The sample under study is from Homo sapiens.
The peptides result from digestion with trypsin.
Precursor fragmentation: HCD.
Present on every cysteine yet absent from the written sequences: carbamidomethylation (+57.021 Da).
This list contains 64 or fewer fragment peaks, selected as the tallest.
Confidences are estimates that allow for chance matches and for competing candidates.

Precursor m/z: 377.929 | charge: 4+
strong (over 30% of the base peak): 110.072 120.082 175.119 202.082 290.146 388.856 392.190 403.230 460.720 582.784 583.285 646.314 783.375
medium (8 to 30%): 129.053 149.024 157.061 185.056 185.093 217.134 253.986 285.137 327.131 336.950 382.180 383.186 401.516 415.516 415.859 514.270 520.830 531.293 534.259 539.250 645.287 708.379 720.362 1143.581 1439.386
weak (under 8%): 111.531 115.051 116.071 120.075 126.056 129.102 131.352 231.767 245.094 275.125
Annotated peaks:
175.12,y1
290.15,y2
403.23,y3
531.29,y4
646.31,y5
783.38,y6
392.19,y6^2
460.72,y7^2
534.26,y8^2
582.78,y9^2
388.86,y9^3
383.19,y6-H2O^2
327.13,b3-H2O
116.07,a1
202.08,int. SN
275.13,int. HH
285.14,int. FH
110.07,Imm-H
120.08,Imm-F
583.29,y9^2+i
Likeliest peptide: [Acetyl]-TSNPFHHDQLDR
Chance of being right: 0.99
Formula: C64H93N21O22
Theoretical neutral mass: 1507.6804 Da
Bonds covered: 9 of 11
Residues the ladder does not order: T1-N3